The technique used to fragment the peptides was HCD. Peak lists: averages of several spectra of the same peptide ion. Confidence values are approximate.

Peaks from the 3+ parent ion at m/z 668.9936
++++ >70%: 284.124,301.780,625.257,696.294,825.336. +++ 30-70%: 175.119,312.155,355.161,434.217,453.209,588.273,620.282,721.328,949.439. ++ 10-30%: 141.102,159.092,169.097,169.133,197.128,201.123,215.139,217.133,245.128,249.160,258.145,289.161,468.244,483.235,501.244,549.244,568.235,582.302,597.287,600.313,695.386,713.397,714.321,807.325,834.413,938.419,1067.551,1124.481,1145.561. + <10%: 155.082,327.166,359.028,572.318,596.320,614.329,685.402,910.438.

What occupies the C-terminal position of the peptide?
Arginine, written R.

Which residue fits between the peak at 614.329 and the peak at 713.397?
The step is 99.068; valine (V) has residue mass 99.068 and matches it.

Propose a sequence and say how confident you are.
IGGSWLVPADALEAGDYDR (99%)

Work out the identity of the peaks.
[(175.119, "y1"), (453.209, "y3"), (568.235, "y4"), (625.257, "y5"), (696.294, "y6"), (825.336, "y7"), (938.419, "y8"), (1124.481, "y10"), (501.244, "b5"), (614.329, "b6"), (713.397, "b7"), (1067.551, "b11"), (807.325, "y7-H2O"), (483.235, "b5-H2O"), (596.320, "b6-H2O"), (695.386, "b7-H2O"), (685.402, "a7"), (284.124, "internal-PAD"), (355.161, "internal-PADA"), (468.244, "internal-PADAL"), (597.287, "internal-PADALE"), (159.092, "Imm-W")]

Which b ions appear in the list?
b5, b6, b7 and b11.

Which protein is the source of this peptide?
KHG/KDPG aldolase (eda, P0A955), residues 181 to 199.